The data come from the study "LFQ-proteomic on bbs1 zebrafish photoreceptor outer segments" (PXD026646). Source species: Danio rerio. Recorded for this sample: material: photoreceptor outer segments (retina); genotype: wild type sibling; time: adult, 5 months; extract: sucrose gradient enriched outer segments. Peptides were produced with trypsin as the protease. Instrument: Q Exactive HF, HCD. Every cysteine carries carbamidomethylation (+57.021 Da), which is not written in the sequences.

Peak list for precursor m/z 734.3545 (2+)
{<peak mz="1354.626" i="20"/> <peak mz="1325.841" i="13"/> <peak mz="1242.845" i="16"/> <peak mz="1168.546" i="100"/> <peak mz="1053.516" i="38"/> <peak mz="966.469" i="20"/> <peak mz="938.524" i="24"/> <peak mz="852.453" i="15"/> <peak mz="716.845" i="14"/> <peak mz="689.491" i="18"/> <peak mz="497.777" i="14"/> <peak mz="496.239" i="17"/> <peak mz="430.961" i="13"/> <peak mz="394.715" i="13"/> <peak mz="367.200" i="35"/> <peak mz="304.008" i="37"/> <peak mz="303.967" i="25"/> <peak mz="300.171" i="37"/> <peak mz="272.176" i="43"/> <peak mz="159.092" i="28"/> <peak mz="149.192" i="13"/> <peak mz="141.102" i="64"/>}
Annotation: 367.200 y3 +GYK; 496.239 y4 +E; 966.469 y8; 1053.516 y9 +S; 1168.546 y10 +D; 1354.626 y11 +W; 300.171 b2 +IW; 272.176 a2; 159.092 imm(W)
Peptide: IWDSDELLEGYK
Estimated confidence: near certain
Mods: none
Formula: C67H98N14O23
Mass error: +1.0 ppm
Backbone bonds with an ion: 6 of 11
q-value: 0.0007
Protein match: Asparagine--tRNA ligase, cytoplasmic (nars1, A0A8N7TDX3)
Measured neutral mass: 1466.694 Da